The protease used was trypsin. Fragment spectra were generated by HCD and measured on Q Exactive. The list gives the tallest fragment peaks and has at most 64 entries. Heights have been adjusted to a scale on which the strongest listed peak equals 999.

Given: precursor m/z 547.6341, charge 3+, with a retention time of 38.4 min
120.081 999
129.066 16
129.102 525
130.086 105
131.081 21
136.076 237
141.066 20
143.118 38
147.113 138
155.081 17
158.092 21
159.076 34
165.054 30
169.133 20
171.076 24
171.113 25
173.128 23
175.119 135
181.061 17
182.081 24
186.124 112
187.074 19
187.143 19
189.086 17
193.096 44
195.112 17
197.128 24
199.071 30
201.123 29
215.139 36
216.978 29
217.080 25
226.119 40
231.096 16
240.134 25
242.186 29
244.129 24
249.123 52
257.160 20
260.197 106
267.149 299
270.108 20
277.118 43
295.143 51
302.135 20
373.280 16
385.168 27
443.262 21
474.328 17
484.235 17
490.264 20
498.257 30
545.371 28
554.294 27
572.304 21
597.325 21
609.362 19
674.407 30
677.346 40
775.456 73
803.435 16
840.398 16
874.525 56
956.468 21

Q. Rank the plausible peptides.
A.
  FFESAGKVTEATIIK, probability 0.99

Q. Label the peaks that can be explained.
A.
120.081 → immonium F
129.102 → y1-H2O
267.149 → a2
147.113 → y1
186.124 → internal GK
260.197 → y2
130.086 → y1-NH3
775.456 → y7
874.525 → y8
249.123 → internal FE-CO
295.143 → b2
277.118 → internal FE
215.139 → internal TI
159.076 → internal SA
674.407 → y6
199.071 → internal ES-H2O
201.123 → internal VT
242.186 → y2-H2O
217.080 → internal ES
197.128 → internal TI-H2O
173.128 → internal VT-CO
131.081 → internal SA-CO
257.160 → internal AGK
141.066 → internal SA-H2O
302.135 → internal TEA
187.143 → y3^2
609.362 → y12^2
189.086 → internal ES-CO
474.328 → y4
129.066 → internal AG
231.096 → internal TE
373.280 → y3

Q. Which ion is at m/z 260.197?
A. Peak at m/z 260.197, assigned y2: the last 2 residues (IK), charge 1+.

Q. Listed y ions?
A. y1, y2, y3, y4, y6, y7, y8 and y12.